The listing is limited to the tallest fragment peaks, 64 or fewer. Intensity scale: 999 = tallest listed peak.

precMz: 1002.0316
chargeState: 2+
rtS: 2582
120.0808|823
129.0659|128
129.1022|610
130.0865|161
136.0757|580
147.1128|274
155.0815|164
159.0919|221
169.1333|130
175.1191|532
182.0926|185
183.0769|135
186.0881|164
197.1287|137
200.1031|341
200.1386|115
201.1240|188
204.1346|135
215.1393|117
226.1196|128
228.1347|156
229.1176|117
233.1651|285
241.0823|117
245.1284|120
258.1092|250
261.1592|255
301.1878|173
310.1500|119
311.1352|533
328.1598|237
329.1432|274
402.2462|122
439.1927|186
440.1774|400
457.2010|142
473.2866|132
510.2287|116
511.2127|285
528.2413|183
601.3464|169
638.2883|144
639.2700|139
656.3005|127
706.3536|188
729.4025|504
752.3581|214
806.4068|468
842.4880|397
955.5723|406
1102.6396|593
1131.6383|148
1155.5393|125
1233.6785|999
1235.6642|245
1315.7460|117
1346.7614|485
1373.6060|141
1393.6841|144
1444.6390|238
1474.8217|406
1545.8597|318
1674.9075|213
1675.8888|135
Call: QAQQANIM[+15.9949]FLIQQANLR
ID confidence: 0.99
Modified residues: oxidation on M8
Chemical formula: C86H143N27O26S
Calculated monoisotopic mass: 2002.0418 Da
Precursor mass error: +3.4 ppm
Precursor neutral mass: 2002.049 Da
Matched peaks:
120.0808  imm F
175.1191  y_1+
182.0926  b_2-H2O+
183.0769  b_2-NH3+
200.1031  b_2+
310.1500  b_3-H2O+
311.1352  b_3-NH3+
328.1598  b_3+
402.2462  y_3+
439.1927  b_4-NH3+
473.2866  y_4+
510.2287  b_5-NH3+
601.3464  y_5+
729.4025  y_6+
842.4880  y_7+
955.5723  y_8+
1102.6396  y_9+
1675.8888  y_14+

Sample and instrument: For digestion, trypsin was used. Measured on Q Exactive HF (HCD).